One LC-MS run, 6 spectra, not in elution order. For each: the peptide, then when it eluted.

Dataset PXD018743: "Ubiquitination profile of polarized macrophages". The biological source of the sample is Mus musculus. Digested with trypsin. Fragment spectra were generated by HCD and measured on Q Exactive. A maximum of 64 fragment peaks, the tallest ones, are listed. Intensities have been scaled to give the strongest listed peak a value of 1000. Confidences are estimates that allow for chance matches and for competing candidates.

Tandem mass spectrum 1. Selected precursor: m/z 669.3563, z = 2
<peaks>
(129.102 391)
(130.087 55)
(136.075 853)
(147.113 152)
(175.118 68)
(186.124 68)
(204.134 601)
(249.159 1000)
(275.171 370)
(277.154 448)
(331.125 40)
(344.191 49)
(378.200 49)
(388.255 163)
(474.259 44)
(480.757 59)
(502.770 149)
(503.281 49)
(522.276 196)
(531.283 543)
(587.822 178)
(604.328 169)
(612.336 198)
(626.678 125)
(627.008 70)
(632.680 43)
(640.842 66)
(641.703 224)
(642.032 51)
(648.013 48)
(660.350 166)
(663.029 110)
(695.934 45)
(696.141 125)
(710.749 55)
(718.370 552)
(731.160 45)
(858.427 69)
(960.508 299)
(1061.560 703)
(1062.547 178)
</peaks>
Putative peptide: YLTK[+114.0429]NTDLAGK - 0.99
Fragment assignments: {"129.102": "y1-H2O", "130.087": "y1-NH3", "136.075": "imm Y", "147.113": "y1", "186.124": "y2-H2O", "204.134": "y2", "249.159": "a2", "275.171": "y3", "277.154": "b2", "331.125": "int NTD", "344.191": "int TK[+114.0429]", "378.200": "b3", "388.255": "y4", "480.757": "y8^2", "503.281": "y5", "522.276": "y9-H2O^2", "531.283": "y9^2", "587.822": "y10^2", "604.328": "y6", "660.350": "p-H2O^2", "718.370": "y7", "960.508": "y8", "1061.560": "y9"}
RT (min): 31.6

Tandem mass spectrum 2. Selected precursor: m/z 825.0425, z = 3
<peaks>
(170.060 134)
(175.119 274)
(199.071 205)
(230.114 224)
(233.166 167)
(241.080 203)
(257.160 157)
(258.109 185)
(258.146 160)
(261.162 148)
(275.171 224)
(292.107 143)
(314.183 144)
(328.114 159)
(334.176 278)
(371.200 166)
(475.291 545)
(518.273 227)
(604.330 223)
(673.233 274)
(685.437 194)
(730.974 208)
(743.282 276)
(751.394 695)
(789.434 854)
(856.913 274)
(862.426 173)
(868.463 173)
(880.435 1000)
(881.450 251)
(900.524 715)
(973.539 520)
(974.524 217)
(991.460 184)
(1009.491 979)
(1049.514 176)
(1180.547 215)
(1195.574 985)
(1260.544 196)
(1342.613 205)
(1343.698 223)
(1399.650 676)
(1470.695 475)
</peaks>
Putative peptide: QESEDTAK[+114.0429]AGFWEEFESLQK - 0.99
Fragment assignments: {"230.114": "a2", "241.080": "b2-NH3", "257.160": "y2-H2O", "258.109": "b2", "258.146": "y2-NH3", "275.171": "y2", "314.183": "int AK[+114.0429]", "328.114": "b3-NH3", "475.291": "y4", "518.273": "int K[+114.0429]AGF", "604.330": "y5", "673.233": "b6-NH3", "743.282": "b7-H2O", "751.394": "y6", "856.913": "y13^2", "862.426": "y7-H2O", "880.435": "y7", "991.460": "y8-H2O", "1009.491": "y8", "1195.574": "y9", "1260.544": "b11-H2O", "1342.613": "y10", "1399.650": "y11", "1470.695": "y12"}
RT (min): 72.8

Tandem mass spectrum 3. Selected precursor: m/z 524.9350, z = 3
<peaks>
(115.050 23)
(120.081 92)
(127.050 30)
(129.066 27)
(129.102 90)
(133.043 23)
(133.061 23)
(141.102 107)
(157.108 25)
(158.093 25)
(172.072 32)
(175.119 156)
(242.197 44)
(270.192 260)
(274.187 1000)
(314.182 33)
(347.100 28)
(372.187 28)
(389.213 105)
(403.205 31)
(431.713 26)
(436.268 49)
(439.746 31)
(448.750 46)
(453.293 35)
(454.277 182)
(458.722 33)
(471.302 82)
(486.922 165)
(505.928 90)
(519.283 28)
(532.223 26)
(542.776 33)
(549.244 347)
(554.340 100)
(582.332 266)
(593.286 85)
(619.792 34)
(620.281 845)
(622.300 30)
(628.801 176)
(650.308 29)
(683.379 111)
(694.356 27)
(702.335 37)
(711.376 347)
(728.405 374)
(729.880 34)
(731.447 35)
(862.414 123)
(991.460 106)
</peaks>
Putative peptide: RLPSQEK[+114.0429]AC[+57.0215]DVR - 0.99
Fragment assignments: {"133.043": "imm C(cam)", "157.108": "y1-H2O", "158.093": "y1-NH3", "175.119": "y1", "242.197": "a2", "270.192": "b2", "274.187": "y2", "314.182": "int K[+114.0429]A", "347.100": "int AC[+57.0215]D", "372.187": "y3-NH3", "389.213": "y3", "431.713": "y6^2", "436.268": "b4-H2O", "454.277": "b4", "532.223": "y4-NH3", "549.244": "y4", "554.340": "a5", "582.332": "b5", "620.281": "y5", "650.308": "b10^2", "683.379": "a6", "694.356": "b6-NH3", "711.376": "b6", "862.414": "y6", "991.460": "y7"}
RT (min): 23.8

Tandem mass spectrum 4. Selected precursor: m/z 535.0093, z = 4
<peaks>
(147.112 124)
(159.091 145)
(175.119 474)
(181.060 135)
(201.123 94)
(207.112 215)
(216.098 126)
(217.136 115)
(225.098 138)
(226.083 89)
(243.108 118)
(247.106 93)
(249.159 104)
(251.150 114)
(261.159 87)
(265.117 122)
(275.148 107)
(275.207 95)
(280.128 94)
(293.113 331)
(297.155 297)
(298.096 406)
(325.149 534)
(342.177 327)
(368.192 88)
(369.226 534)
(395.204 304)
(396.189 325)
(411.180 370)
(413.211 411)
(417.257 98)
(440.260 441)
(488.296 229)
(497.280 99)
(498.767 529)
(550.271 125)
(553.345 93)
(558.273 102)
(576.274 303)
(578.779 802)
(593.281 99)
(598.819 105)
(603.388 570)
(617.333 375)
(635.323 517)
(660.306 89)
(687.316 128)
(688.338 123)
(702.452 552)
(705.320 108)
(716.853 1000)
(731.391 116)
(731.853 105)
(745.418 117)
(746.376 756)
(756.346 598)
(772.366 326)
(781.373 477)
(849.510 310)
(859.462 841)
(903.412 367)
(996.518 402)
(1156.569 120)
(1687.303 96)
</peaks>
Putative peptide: QNVAYEYLC[+57.0215]HLEEAK[+114.0429]R - 0.99
Fragment assignments: {"175.119": "y1", "225.098": "b2-H2O", "226.083": "b2-NH3", "243.108": "b2", "251.150": "int HL", "265.117": "int YE-CO", "293.113": "int YE", "298.096": "int C[+57.0215]H", "325.149": "b3-NH3", "342.177": "b3", "395.204": "b4-H2O", "396.189": "b4-NH3", "411.180": "int LC[+57.0215]H", "413.211": "b4", "417.257": "y2", "488.296": "y3", "498.767": "y7^2", "576.274": "b5", "578.779": "y8^2", "617.333": "y4", "635.323": "y9^2", "687.316": "b6-H2O", "705.320": "b6", "716.853": "y10^2", "746.376": "y5", "772.366": "y11-H2O^2", "781.373": "y11^2", "859.462": "y6", "996.518": "y7"}
RT (min): 62.8

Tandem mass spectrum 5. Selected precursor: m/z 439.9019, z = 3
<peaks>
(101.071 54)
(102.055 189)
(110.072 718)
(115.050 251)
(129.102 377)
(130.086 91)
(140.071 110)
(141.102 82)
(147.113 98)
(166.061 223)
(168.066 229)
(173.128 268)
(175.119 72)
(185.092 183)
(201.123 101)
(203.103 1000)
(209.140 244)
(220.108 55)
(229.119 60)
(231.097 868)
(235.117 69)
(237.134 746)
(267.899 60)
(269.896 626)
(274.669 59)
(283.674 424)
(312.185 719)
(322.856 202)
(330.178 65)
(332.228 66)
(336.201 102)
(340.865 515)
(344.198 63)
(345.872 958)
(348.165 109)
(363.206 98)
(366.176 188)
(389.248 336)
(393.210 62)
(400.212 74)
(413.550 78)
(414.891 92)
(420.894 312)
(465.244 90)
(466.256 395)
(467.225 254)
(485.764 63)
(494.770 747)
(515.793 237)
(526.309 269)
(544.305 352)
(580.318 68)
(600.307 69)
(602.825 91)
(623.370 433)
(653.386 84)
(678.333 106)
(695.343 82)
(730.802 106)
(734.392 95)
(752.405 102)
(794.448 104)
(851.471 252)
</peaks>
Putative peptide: TEVHVEPHK[+114.0429]K - 0.99
Fragment assignments: {"102.055": "imm E", "110.072": "imm H", "129.102": "y1-H2O", "130.086": "y1-NH3", "147.113": "y1", "201.123": "int EV-CO", "203.103": "a2", "209.140": "int VH-CO", "229.119": "int EV", "231.097": "b2", "235.117": "int PH", "237.134": "int VH", "312.185": "y4^2", "336.201": "int VHV", "348.165": "int EVH-H2O", "363.206": "y8^3", "366.176": "int EVH", "389.248": "y2", "465.244": "int EVHV", "467.225": "b4", "485.764": "y7-H2O^2", "494.770": "y7^2", "526.309": "y3", "544.305": "y8^2", "600.307": "y9-NH3^2", "734.392": "y5-H2O", "752.405": "y5", "851.471": "y6"}
RT (min): 16.9

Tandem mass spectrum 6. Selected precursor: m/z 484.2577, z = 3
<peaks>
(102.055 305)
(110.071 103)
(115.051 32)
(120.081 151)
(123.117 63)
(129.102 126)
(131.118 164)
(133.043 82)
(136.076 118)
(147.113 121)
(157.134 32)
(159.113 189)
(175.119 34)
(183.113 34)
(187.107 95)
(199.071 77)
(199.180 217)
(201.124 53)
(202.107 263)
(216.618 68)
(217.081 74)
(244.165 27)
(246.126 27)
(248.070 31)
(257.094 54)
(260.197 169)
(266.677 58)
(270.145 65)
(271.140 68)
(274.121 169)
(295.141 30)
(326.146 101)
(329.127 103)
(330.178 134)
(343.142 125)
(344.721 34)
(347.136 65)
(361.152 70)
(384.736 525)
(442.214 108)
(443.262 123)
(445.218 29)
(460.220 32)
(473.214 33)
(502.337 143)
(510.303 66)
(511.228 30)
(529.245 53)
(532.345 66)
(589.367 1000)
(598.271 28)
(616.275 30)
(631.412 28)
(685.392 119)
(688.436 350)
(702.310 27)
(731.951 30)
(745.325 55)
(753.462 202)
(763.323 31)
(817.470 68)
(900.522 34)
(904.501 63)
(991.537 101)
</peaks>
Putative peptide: LC[+57.0215]SVSSEVSK[+114.0429]LK - 0.99
Fragment assignments: {"102.055": "imm E", "129.102": "y1-H2O", "133.043": "imm C(cam)", "147.113": "y1", "246.126": "a2", "260.197": "y2", "274.121": "b2", "329.127": "int C[+57.0215]SV-H2O", "343.142": "b3-H2O", "344.721": "y5^2", "347.136": "int C[+57.0215]SV", "361.152": "b3", "442.214": "b4-H2O", "443.262": "int SK[+114.0429]L", "460.220": "b4", "502.337": "y3", "529.245": "b5-H2O", "589.367": "y4", "616.275": "b6-H2O", "688.436": "y5", "745.325": "b7-H2O", "763.323": "b7", "817.470": "y6", "904.501": "y7", "991.537": "y8"}
RT (min): 43.7